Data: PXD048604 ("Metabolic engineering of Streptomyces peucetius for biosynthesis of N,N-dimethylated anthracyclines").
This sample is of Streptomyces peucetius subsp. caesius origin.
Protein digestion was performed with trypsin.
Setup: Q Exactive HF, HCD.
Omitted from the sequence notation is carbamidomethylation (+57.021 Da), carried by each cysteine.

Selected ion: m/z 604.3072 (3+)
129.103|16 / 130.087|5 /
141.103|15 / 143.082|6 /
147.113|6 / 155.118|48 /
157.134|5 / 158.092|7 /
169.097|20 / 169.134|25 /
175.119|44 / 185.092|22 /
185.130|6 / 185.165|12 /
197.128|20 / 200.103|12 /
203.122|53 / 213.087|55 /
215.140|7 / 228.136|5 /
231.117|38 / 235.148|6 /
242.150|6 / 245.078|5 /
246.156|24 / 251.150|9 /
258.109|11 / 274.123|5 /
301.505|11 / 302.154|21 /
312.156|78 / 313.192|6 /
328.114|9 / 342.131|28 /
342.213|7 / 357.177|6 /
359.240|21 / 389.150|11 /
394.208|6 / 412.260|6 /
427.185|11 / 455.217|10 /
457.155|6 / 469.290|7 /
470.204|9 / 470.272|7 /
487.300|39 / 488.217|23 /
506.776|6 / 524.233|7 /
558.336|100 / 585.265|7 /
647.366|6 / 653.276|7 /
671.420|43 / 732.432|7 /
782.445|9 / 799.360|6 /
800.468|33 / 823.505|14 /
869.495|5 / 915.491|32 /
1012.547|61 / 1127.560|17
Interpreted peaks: internal AA at 143.082; internal LA-CO at 157.134; y1-NH3 at 158.092; internal PV-CO at 169.134; y1 at 175.119; internal DP-CO at 185.092; internal LA at 185.130; internal PV at 197.128; internal AQ at 200.103; a2 at 203.122; internal DP at 213.087; b2 at 231.117; internal QL at 242.150; internal DE at 245.078; y2 at 246.156; internal AAD at 258.109; internal MAA at 274.123; b3 at 302.154; internal DPV at 312.156; internal DPD at 328.114; internal PDE at 342.131; y3-NH3 at 342.213; y3 at 359.240; internal MAAD at 389.150; internal DPVD at 427.185; internal PDEL at 455.217; internal DPDE at 457.155; y4-H2O at 469.290; b5-H2O at 470.204; y4-NH3 at 470.272; y4 at 487.300; b5 at 488.217; y9^2 at 506.776; internal PVDPD at 524.233; y5 at 558.336; b6 at 585.265; internal PVDPDE at 653.276; y6 at 671.420; y7-H2O at 782.445; b8 at 799.360; y7 at 800.468; y8 at 915.491; y9 at 1012.547; y10 at 1127.560
Proposed sequence: VMAADPVDPDELAQLAR [confident]
Modified residues: none | Calculated mass: 1809.8931 Da | Cleavages seen: 14 of 16 | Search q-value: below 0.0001 | Protein match: Chorismate synthase (aroC, A0ABY6I2N3) | Protein positions: 90-106 | Species: Streptomyces peucetius | Order not fixed by the main ion series: V1-M2, A4-D5